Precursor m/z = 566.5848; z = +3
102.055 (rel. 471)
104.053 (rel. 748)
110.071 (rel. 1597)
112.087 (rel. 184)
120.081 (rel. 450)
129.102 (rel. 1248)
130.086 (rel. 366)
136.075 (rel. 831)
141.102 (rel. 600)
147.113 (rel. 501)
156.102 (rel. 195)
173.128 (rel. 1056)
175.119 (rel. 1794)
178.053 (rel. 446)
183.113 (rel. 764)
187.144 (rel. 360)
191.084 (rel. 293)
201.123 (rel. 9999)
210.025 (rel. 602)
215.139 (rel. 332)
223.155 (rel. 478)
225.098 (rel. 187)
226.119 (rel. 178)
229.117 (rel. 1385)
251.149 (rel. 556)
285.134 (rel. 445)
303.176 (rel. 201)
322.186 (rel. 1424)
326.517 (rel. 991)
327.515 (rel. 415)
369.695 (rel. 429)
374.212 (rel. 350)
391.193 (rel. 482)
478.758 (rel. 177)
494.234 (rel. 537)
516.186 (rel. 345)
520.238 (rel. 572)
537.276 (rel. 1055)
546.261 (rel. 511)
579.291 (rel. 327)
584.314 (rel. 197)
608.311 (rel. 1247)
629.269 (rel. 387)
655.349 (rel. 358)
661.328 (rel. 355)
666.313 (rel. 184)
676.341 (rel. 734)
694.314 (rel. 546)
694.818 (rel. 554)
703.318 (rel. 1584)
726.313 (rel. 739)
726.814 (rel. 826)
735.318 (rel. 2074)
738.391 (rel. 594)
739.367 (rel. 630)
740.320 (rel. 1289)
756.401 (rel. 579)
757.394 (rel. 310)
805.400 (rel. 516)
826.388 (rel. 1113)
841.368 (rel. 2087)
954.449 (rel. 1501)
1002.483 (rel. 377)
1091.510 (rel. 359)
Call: DLGSM[+15.9949]SHLTGYETDR
Match probability: 0.99
Mods: oxidation on M5
Molecular formula: C69H108N20O28S
Precursor error: -2.2 ppm
Matched intensity: 58%
Species: Mus musculus
Residues whose order the peaks leave open: D1-L2, G3-S6, G10-Y11, T13-D14
Peak identities:
102.055  imm E
104.053  imm M
110.071  imm H
112.087  imm R-NH3
136.075  imm Y
175.119  y1
187.144  internal LT-CO
201.123  a2
215.139  internal LT
223.155  internal HL-CO
225.098  internal SH
229.117  b2
251.149  internal HL
391.193  y3
520.238  y4
546.261  y9 2+
703.318  y13-CH4SO 2+
726.313  y13-H2O 2+
726.814  y13-H2O 2+ 13C
735.318  y13 2+
740.320  y6
841.368  y7
954.449  y8
1091.510  y9

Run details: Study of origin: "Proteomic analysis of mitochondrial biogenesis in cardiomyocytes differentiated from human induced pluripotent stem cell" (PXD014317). Organisms in this study: Homo sapiens and Mus musculus. Sample details: material: heart; time: adult (90 days); extract: mitochondria-enriched protein extract. Digest: trypsin. Run on Q Exactive.